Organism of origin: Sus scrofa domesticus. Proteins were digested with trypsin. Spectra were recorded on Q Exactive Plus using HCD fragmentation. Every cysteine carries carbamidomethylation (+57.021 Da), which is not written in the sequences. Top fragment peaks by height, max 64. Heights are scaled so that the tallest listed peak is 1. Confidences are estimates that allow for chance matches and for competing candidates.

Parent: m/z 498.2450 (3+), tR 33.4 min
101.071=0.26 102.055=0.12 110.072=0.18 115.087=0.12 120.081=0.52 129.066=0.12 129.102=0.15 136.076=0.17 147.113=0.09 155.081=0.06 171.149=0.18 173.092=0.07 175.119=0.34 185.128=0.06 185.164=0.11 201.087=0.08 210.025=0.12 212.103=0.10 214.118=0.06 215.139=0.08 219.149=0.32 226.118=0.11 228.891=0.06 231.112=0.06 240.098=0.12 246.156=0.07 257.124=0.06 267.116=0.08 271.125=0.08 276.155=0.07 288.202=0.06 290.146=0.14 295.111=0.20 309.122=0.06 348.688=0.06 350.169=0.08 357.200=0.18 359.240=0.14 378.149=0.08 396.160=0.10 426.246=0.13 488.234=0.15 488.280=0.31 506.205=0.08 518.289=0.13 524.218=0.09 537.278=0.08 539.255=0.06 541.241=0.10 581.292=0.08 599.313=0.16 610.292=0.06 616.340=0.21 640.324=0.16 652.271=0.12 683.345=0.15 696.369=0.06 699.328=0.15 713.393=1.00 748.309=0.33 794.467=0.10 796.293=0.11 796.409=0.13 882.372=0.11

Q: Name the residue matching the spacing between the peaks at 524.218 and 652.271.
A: Taking the difference yields 128.053, in agreement with glutamine (Q), residue mass 128.059.

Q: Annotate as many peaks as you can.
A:
mz,ion
175.119,y1 +R
246.156,y2 +A
359.240,y3 +L
488.280,y4 +E
616.340,y5 +Q
713.393,y6 +P
357.200,y6^2
295.111,b2 +M[+15.9949]F
396.160,b3 +T
524.218,b4 +Q
652.271,b5 +Q
599.313,y5-NH3
696.369,y6-NH3
348.688,y6-NH3^2
231.112,b2-CH4SO
378.149,b3-H2O
506.205,b4-H2O
267.116,a2
185.128,int(LA)
226.118,int(QP)
257.124,int(QQ)
101.071,imm. Q
102.055,imm. E
120.081,imm. F

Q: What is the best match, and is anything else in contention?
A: M[+15.9949]FTQQQPQELAR
Reliability: 99%